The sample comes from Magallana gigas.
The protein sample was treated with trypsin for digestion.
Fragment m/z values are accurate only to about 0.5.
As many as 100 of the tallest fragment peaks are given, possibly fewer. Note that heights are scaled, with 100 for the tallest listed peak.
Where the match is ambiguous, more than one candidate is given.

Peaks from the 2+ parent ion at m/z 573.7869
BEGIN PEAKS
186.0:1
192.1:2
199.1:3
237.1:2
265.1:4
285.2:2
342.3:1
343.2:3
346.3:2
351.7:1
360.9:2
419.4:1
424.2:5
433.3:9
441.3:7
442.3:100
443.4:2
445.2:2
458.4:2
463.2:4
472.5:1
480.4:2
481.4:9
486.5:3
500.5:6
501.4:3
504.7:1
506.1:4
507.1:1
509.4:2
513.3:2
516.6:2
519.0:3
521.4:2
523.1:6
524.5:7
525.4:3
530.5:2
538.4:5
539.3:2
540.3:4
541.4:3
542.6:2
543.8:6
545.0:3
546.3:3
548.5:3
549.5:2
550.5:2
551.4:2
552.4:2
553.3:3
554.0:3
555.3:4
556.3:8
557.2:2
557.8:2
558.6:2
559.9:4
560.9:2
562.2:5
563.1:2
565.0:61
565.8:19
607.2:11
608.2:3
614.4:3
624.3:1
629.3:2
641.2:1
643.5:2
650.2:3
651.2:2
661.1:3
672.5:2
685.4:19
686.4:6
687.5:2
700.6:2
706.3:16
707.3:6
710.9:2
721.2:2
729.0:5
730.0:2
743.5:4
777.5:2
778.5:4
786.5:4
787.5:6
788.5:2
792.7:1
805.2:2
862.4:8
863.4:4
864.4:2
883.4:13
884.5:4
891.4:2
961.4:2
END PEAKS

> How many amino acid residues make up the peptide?
Residue count: 11.

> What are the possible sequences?
ANVGVVTC(+57.02)GNR
Certainty: 99%

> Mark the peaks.
285.2 is b3, 424.2 is b5-NH3, 441.3 is b5, 481.4 is y9++, 506.1 is y4, 507.1 is y4 isotope, 540.3 is b6, 565.0 is p-H2O++, 607.2 is y5, 608.2 is y5 isotope, 706.3 is y6, 707.3 is y6 isotope, 862.4 is y8, 863.4 is y8 isotope